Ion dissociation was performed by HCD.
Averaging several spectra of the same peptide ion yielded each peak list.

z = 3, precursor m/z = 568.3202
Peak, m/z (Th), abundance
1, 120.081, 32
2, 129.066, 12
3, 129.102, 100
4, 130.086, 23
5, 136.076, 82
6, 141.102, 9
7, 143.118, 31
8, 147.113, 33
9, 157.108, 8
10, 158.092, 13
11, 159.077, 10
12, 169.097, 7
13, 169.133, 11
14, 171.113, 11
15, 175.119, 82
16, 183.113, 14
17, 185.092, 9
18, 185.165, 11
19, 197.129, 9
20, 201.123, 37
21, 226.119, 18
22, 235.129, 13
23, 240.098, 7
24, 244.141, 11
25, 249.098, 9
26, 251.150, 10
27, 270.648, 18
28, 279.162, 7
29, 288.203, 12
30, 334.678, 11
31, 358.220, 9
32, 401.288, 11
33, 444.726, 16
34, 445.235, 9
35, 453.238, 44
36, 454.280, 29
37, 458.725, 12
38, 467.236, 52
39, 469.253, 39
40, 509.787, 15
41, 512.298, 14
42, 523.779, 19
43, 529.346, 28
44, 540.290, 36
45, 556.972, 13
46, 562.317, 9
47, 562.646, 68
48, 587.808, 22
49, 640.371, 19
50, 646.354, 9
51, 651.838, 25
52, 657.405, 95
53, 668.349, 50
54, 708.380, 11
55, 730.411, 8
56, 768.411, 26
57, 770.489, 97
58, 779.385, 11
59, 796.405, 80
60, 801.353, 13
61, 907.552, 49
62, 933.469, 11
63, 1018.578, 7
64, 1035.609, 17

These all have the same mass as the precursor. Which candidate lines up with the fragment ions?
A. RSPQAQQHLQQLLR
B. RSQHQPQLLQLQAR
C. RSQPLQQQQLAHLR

Option A. Matches (b and y ions) = 24 for A, 3 for B and 7 for C.

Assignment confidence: high
Peak assignments:
ion	m/z
y1	175.119
y2	288.203
y3	401.288
y4	529.346
y5	657.405
y6	770.489
y7	907.552
y7^2	454.280
y8	1035.609
y12^2	730.411
b2	244.141
b4	469.253
b4^2	235.129
b5	540.290
b5^2	270.648
b6	668.349
b6^2	334.678
b7	796.405
b8	933.469
b8^2	467.236
b9^2	523.779
b10^2	587.808
b11^2	651.838
b12^2	708.380
y1-18	157.108
y1-17	158.092
y8-17	1018.578
b7-17	779.385
b8-17^2	458.725
a5	512.298
a7	768.411
parent-18^3	562.317
parent-17^3	562.646
internal-SP	185.092
internal-PQ	226.119
internal-HL	251.150